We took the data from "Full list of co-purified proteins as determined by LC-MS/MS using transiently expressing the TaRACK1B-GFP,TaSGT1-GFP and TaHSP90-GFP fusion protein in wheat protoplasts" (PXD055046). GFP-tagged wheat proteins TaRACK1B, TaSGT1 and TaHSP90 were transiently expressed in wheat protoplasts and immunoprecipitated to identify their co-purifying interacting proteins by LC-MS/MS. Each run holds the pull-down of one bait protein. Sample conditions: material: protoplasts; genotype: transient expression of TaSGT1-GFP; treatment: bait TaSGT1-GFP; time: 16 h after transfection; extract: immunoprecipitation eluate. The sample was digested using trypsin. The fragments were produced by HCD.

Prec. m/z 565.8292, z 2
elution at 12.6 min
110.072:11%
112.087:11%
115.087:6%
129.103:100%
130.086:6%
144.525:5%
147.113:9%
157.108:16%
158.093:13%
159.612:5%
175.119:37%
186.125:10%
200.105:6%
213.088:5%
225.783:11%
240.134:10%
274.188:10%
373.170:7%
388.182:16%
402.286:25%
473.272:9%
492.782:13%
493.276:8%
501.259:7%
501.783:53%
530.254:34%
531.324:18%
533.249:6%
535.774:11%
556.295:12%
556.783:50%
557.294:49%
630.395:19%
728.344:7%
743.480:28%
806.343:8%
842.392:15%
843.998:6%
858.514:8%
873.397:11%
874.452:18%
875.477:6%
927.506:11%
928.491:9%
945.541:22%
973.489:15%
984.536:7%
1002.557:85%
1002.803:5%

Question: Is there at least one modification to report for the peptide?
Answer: None to report.

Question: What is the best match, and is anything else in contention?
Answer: KGSDLVEVRK (confidence 0.99)

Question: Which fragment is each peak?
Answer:
* 112.09 = imm R-NH3
* 129.10 = y1-H2O
* 130.09 = y1-NH3
* 147.11 = y1
* 186.13 = b2
* 373.17 = int. GSDL
* 388.18 = b4
* 402.29 = y3
* 473.27 = y8++
* 492.78 = b9++
* 493.28 = y9-NH3++
* 501.26 = b5
* 501.78 = y9++
* 531.32 = y4
* 630.40 = y5
* 743.48 = y6
* 858.51 = y7
* 945.54 = y8
* 984.54 = b9
* 1002.56 = y9

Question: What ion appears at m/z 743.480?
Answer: It is y6 at m/z 743.480: the last 6 residues (LVEVRK), charge 1+.

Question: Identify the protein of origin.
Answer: Pyruvate kinase (LOC123069694, A0A3B6FLR2), residues 202 to 211 (shared; other genes: 1).

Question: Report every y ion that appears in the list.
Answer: y1, y3, y4, y5, y6, y7, y8 and y9.

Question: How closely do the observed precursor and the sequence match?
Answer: The calculated value is m/z 565.8300, and the resulting error is -1.5 ppm.